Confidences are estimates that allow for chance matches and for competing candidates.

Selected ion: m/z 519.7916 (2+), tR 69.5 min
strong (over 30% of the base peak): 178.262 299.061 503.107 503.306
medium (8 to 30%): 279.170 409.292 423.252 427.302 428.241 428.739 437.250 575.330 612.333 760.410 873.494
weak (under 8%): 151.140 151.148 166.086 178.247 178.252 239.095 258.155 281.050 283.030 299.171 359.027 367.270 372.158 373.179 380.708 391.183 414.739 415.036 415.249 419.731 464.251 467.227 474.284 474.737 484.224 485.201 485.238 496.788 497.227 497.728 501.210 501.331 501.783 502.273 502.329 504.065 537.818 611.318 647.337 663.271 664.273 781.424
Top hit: TRGLFGQLF, confident, 99%
PTMs: none; Precursor error: +2.7 ppm; Share of listed intensity explained: 23%; Backbone bonds with an ion: 5 of 8; Source protein: Ubiquitin-like modifier-activating enzyme 1 (UBA1, P22314); Taxon: Homo sapiens; Neutral mass: 1037.569 Da
Assigned peaks: 166.086 y1, 258.155 b2, 279.170 y2, 299.171 int(GQL), 380.708 b7++, 428.241 b8-H2O++, 428.739 b8-NH3++, 437.250 b8++, 464.251 y4, 474.284 int(RGLF), 575.330 b5, 611.318 y5, 760.410 b7, 781.424 y7, 873.494 b8

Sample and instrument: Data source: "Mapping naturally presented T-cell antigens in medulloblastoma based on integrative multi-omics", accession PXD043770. The specimen is from Homo sapiens. The sample: material: brain tumor tissue; clinical group: medulloblastoma; extract: HLA class I immunoprecipitation (W6/32). There was no protease digestion in this experiment. Acquisition: CID on Orbitrap Fusion Lumos.